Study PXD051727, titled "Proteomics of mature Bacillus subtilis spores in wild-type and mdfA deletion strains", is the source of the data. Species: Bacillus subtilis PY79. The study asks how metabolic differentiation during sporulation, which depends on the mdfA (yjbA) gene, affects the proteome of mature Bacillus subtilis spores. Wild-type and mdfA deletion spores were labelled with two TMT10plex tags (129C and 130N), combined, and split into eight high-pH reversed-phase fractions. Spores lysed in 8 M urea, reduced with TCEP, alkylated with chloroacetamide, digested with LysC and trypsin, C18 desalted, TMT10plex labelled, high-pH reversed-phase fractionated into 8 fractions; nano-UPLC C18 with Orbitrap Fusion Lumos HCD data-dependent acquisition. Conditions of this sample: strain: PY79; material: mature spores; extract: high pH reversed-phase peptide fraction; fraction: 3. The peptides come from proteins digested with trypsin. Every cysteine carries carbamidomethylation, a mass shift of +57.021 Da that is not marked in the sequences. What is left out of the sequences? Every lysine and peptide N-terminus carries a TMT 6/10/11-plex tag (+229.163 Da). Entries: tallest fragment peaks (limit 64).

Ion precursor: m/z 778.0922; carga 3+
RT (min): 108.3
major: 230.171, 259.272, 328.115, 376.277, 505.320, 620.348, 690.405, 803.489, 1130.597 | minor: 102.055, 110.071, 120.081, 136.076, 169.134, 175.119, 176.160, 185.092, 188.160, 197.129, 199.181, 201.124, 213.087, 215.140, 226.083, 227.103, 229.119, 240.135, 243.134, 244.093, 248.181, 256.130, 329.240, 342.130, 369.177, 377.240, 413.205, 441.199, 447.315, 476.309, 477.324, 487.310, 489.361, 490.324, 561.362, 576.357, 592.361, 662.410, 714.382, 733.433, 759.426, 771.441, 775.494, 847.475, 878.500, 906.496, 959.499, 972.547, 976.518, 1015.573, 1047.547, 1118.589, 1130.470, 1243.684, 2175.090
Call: FIAEIPDDLLENLN(deam)EK
Confidence: 0.99
PTMs: deamidation on N14
Precursor mass error: -2.9 ppm
Cleavages seen: 14 of 15
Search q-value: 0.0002
Taxon: Bacillus subtilis
Neutral mass: 2331.255 Da
Order not fixed by the main ion series: P6-D7
Fragment assignments: E immonium = 102.055, F immonium = 120.081, PD-28 internal = 185.092, DL-28 internal = 201.124, PD internal = 213.087, EI-28 internal = 215.140, EN-18 internal = 226.083, DL internal = 229.119, intact tag = 230.171, EI internal = 243.134, EN internal = 244.093, PDD internal = 328.115, y1 = 376.277, b1 = 377.240, IPDD internal = 441.199, y2-18 = 487.310, b2 = 490.324, y2 = 505.320, b3 = 561.362, y3 = 620.348, a4 = 662.410, b4 = 690.405, y4 = 733.433, a5 = 775.494, b5 = 803.489, y5 = 847.475, y6-17 = 959.499, y6 = 976.518, b7 = 1015.573, b8 = 1130.597, b9 = 1243.684